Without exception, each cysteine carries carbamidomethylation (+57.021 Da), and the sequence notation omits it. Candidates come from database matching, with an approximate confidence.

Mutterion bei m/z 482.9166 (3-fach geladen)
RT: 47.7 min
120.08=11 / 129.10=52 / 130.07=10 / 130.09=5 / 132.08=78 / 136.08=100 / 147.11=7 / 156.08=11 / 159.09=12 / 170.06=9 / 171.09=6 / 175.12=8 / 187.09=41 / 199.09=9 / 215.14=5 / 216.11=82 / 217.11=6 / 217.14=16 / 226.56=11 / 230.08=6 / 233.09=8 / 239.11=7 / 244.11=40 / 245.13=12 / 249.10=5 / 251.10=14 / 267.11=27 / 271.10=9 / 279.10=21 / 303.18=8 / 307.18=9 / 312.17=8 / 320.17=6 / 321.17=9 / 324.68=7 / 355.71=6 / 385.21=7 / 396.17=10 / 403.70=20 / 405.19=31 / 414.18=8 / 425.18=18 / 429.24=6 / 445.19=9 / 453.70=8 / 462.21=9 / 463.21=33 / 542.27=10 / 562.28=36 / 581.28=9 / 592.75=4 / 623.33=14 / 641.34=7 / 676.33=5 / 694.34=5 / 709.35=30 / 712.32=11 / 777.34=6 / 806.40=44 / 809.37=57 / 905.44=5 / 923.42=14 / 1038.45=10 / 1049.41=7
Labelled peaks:
- 120.08: imm(F)
- 175.12: y1
- 239.11: a2
- 249.10: b2-H2O
- 267.11: b2
- 303.18: y3
- 312.17: b5-H2O^2
- 321.17: b5^2
- 396.17: b3-H2O
- 403.70: y7^2
- 414.18: b3
- 463.21: y4
- 542.27: b4
- 562.28: y5
- 623.33: b5-H2O
- 641.34: b5
- 709.35: y6
- 806.40: y7
Peptide: HEFKVPFVCGAR
Assignment confidence: near certain, 99%
Chemical formula: C66H99N19O16S
Monoisotopic mass: 1445.7238 Da
Precursor error: +2.9 ppm
Explained intensity: 26%
Cleavages seen: 9 of 11
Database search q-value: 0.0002
Protein match: Pyridoxal 5'-phosphate synthase subunit PdxS (pdxS, H9UEX8)
Position in protein: 118-129
Neutral mass: 1445.728 Da

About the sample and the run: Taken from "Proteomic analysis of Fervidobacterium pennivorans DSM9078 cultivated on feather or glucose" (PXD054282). The sample was taken from Fervidobacterium pennivorans DSM 9078. Enzyme: trypsin. The mass spectrometer was Orbitrap Exploris 480.